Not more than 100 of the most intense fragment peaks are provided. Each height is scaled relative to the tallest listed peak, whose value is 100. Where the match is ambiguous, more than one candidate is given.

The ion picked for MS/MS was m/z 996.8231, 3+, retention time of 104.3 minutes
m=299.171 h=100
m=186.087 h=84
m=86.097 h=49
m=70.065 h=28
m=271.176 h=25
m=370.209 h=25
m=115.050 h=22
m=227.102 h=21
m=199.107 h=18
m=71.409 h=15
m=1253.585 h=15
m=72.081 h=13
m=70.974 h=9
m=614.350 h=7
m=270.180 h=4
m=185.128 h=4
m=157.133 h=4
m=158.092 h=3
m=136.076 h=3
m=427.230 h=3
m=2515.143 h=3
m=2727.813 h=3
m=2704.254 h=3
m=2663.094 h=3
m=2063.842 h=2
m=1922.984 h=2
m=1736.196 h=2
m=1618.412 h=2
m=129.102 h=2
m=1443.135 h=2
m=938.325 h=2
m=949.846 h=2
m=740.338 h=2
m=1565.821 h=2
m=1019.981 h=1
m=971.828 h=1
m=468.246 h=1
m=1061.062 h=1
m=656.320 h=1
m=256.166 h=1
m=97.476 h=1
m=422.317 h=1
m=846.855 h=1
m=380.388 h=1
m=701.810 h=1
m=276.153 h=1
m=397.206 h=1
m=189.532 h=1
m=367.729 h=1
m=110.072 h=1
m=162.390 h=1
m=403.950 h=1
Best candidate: (carb)-AALAGGTTM(ox)IIDHVVPEPESSLTEAYEK (prob. 40%)
Precursor neutral mass: 2987.447 Da
Labelled peaks: 70.065 (P immonium); 72.081 (V immonium); 86.097 (L/I immonium); 110.072 (H immonium); 115.050 (b1); 129.102 (y1-H2O); 136.076 (Y immonium); 157.133 (int. AL-CO); 158.092 (a2); 185.128 (int. AL); 186.087 (b2); 199.107 (int. PE-CO); 227.102 (int. PE); 256.166 (int. ALA); 271.176 (a3); 276.153 (y2); 299.171 (b3); 370.209 (b4); 427.230 (b5); 656.320 (b13++); 740.338 (y6); 1253.585 (y11)

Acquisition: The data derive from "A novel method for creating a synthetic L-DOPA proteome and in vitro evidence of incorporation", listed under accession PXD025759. The sample originates from Homo sapiens. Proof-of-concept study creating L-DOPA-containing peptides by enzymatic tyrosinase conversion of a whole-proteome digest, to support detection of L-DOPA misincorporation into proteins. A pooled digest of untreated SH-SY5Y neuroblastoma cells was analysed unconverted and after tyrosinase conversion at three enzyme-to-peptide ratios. The sample: strain: SH-SY5Y; material: cell lysate tryptic digest (pooled, untreated cells); treatment: tyrosinase conversion; dose: tyrosinase:peptide 10:1. enzyme=trypsin. The peptides were measured on Q Exactive.